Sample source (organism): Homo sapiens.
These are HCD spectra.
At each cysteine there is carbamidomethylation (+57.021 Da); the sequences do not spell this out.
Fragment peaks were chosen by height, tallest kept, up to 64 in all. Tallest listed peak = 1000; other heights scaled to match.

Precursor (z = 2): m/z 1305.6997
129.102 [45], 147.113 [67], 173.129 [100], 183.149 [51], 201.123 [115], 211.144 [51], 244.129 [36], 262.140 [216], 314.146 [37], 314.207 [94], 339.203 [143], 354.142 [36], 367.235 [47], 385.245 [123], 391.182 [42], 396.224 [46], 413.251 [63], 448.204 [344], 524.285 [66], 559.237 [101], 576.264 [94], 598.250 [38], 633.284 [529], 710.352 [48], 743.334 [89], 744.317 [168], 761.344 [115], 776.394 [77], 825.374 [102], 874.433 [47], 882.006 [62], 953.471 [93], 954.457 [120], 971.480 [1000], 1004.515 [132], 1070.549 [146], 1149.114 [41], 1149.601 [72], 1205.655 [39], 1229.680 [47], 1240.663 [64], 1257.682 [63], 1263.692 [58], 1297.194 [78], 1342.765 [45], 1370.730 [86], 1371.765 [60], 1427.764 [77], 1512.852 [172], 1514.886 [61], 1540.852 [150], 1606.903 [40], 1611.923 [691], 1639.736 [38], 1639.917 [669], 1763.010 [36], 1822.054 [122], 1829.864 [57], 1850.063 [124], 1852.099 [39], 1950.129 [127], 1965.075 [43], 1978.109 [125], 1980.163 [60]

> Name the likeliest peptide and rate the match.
{"SLIAFNSDRPGVLGIVPLQGQGEDK": "99%"}

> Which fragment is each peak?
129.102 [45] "y1-H2O", 147.113 [67] "y1", 173.129 [100] "a2", 183.149 [51] "internal PL-CO", 201.123 [115] "b2", 211.144 [51] "internal PL", 244.129 [36] "y2-H2O", 262.140 [216] "y2", 314.146 [37] "internal QGQ", 314.207 [94] "b3", 339.203 [143] "internal PLQ", 354.142 [36] "none", 367.235 [47] "b4-H2O", 385.245 [123] "b4", 391.182 [42] "y3", 396.224 [46] "internal PLQG", 413.251 [63] "none", 448.204 [344] "y4", 524.285 [66] "internal PLQGQ", 559.237 [101] "y5-NH3", 576.264 [94] "y5", 598.250 [38] "none", 633.284 [529] "y6", 710.352 [48] "none", 743.334 [89] "y7-H2O", 744.317 [168] "y7-NH3", 761.344 [115] "y7", 776.394 [77] "none", 825.374 [102] "none", 874.433 [47] "y8", 882.006 [62] "y17(2+)", 953.471 [93] "y9-H2O", 954.457 [120] "y9-NH3", 971.480 [1000] "y9", 1004.515 [132] "b9", 1070.549 [146] "y10", 1149.114 [41] "y22(2+)", 1149.601 [72] "none", 1205.655 [39] "y23(2+)", 1229.680 [47] "none", 1240.663 [64] "y12", 1257.682 [63] "b12", 1263.692 [58] "none", 1297.194 [78] "parent-NH3(2+)", 1342.765 [45] "none", 1370.730 [86] "b13", 1371.765 [60] "none", 1427.764 [77] "b14", 1512.852 [172] "a15", 1514.886 [61] "none", 1540.852 [150] "b15", 1606.903 [40] "y16", 1611.923 [691] "a16", 1639.736 [38] "none", 1639.917 [669] "b16", 1763.010 [36] "y17", 1822.054 [122] "a18", 1829.864 [57] "none", 1850.063 [124] "b18", 1852.099 [39] "none", 1950.129 [127] "a19", 1965.075 [43] "y19", 1978.109 [125] "b19", 1980.163 [60] "none"

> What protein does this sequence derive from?
Coronin-7 (CORO7, P57737), residues 43 to 67.

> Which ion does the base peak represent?
It is y9 at m/z 971.480: the last 9 residues (PLQGQGEDK), charge 1+.

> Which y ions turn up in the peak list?
y1, y2, y3, y4, y5, y6, y7, y8, y9, y10, y12, y16, y17, y19, y22 and y23.